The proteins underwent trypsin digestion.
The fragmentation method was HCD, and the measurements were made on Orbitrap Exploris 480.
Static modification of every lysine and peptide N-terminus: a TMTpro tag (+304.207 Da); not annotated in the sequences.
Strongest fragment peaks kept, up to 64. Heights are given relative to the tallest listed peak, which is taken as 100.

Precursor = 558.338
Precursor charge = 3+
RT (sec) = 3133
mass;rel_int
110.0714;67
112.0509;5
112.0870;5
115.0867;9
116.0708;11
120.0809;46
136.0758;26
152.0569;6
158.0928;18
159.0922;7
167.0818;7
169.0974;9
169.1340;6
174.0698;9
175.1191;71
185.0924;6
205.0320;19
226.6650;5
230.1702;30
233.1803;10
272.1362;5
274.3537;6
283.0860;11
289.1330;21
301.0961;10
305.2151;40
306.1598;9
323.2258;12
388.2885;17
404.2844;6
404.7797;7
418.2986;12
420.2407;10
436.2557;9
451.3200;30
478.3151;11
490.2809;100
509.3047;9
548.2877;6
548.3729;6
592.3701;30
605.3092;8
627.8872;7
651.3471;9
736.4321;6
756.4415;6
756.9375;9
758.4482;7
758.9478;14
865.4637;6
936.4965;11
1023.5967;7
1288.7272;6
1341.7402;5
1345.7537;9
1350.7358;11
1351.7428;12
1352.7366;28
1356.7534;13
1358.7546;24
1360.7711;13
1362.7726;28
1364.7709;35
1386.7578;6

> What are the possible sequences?
KAFLN(deam)AIMR
Confidence: very strong

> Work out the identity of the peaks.
y4+	490.2809
y1+	175.1191
immonium F	120.0809
intact tag	305.2151
b5++	592.3701
y2-NH3+	289.1330
y1-NH3+	158.0928
b3++	478.3151
y8+	936.4965
y2+	306.1598
y5+	605.3092
b6++	627.8872
b2++	404.7797
y7+	865.4637
immonium R-NH3	112.0870